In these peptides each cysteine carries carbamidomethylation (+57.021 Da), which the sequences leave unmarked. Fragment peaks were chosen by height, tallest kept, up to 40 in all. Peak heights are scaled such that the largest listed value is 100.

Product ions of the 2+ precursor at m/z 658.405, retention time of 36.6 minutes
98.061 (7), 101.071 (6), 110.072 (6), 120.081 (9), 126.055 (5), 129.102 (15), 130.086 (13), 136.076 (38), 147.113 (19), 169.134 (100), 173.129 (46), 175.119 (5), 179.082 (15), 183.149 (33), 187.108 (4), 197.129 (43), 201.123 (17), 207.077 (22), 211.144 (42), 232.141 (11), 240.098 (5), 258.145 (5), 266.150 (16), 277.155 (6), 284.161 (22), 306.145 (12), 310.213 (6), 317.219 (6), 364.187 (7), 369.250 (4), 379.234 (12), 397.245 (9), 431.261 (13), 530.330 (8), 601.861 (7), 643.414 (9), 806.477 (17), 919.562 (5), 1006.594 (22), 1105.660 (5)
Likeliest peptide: IPVSIYLVNGIK
Chance of being right: 99%
Modifications: none | Matched intensity: 83% | Bond coverage: 10 of 11 | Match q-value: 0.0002 | Protein's organism: Vibrio anguillarum | Observed mass: 1314.795 Da | Residues whose order the peaks leave open: G10-I11
Interpreted peaks: 147.11 is y1 | 317.22 is y3 | 431.26 is y4 | 530.33 is y5 | 643.41 is y6 | 806.48 is y7 | 919.56 is y8 | 1006.59 is y9 | 1105.66 is y10 | 601.86 is y11^2 | 211.14 is b2 | 310.21 is b3 | 397.25 is b4 | 129.10 is y1-H2O | 130.09 is y1-NH3 | 379.23 is b4-H2O | 183.15 is a2 | 369.25 is a4 | 169.13 is internal-PV-CO | 173.13 is internal-SI-CO | 187.11 is internal-VS | 197.13 is internal-PV | 201.12 is internal-SI | 266.15 is internal-PVS-H2O | 277.16 is internal-IY | 284.16 is internal-PVS | 364.19 is internal-SIY | 136.08 is imm(Y)

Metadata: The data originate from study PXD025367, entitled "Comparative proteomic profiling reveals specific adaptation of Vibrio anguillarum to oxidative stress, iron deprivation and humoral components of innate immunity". Taxonomy: Vibrio anguillarum. Digestion: trypsin. The instrument in this experiment was Q Exactive; ions were fragmented by HCD.